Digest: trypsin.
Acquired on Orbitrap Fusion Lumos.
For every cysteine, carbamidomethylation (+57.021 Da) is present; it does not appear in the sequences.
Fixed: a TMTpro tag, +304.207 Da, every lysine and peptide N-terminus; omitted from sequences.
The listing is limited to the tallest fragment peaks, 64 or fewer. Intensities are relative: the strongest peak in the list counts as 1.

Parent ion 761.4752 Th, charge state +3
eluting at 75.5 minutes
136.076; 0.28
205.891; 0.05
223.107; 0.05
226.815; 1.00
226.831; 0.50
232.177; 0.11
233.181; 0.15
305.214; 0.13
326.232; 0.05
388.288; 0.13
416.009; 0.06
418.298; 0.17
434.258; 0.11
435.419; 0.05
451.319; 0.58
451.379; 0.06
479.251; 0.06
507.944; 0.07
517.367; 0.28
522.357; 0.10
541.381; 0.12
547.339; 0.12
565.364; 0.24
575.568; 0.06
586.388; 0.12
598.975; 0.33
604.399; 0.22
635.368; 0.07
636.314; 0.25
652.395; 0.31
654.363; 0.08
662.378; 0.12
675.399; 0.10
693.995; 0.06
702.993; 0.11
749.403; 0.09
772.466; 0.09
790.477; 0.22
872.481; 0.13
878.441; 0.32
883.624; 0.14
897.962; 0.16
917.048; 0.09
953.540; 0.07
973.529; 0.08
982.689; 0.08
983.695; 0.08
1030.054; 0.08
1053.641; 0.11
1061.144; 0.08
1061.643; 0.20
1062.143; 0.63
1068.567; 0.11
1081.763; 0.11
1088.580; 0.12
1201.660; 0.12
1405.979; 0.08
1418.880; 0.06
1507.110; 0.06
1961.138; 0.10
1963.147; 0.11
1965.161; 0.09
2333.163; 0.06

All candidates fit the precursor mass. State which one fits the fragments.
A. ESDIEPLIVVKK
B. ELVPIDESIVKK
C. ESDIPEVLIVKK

Answer: A

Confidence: high, 99%
Peak annotations:
tag ion 305.214
b1 434.258
y1 451.319
y4^2+ 541.381
b3 636.314
y7^2+ 702.993
b4 749.403
b5 878.441
y2 883.624
y3 982.689
y3 M+1 983.695
y4 1081.763
b7 1088.580
b8 1201.660